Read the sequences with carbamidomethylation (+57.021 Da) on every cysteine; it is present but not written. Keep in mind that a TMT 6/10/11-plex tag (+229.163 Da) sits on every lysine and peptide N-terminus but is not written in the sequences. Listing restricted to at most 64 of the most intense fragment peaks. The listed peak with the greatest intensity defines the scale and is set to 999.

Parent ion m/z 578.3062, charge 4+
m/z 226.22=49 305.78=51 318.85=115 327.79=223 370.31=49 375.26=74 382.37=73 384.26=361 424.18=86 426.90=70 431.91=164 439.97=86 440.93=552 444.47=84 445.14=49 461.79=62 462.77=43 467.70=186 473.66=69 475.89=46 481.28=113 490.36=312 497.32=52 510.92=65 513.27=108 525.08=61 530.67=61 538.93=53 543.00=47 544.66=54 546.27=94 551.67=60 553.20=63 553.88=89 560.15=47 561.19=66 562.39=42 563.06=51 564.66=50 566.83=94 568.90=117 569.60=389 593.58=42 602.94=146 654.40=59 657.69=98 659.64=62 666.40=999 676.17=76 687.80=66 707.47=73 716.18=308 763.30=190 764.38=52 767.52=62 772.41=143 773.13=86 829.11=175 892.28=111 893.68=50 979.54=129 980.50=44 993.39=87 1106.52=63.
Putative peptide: GHTEIIVPQLTESYNSHR (99%)
Formula: C98[13C]4H161N28[15N]O32 | Calculated monoisotopic mass: 2309.1967 Da | Intensity explained: 58% | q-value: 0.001 | Protein: Ubiquitin-like modifier-activating enzyme 6 (Uba6, Q8C7R4) | Protein positions: 598-615
Assigned peaks:
| m/z | ion |
|---|---|
| 513.27 | y4 |
| 763.30 | y6 |
| 892.28 | y7 |
| 993.39 | y8 |
| 1106.52 | y9 |
| 553.88 | y9++ |
| 666.40 | y11++ |
| 444.47 | y11+++ |
| 716.18 | y12++ |
| 772.41 | y13++ |
| 829.11 | y14++ |
| 424.18 | b2 |
| 654.40 | b4 |
| 327.79 | b4++ |
| 767.52 | b5 |
| 384.26 | b5++ |
| 440.93 | b6++ |
| 979.54 | b7 |
| 490.36 | b7++ |
| 538.93 | b8++ |
| 602.94 | b9++ |
| 764.38 | y6 iso1 |
| 980.50 | b7 iso1 |

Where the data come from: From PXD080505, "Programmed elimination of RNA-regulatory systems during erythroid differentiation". The study covers Homo sapiens and Mus musculus. Sample conditions: material: sorted blood reticulocytes; method: TMT multiplexed, SPS-MS3 with FAIMS; fraction: BPRP fraction 03. Peptides were generated by digestion with trypsin. Fragmented by CID. Fragment masses are of low resolution, good to about 0.5 m/z.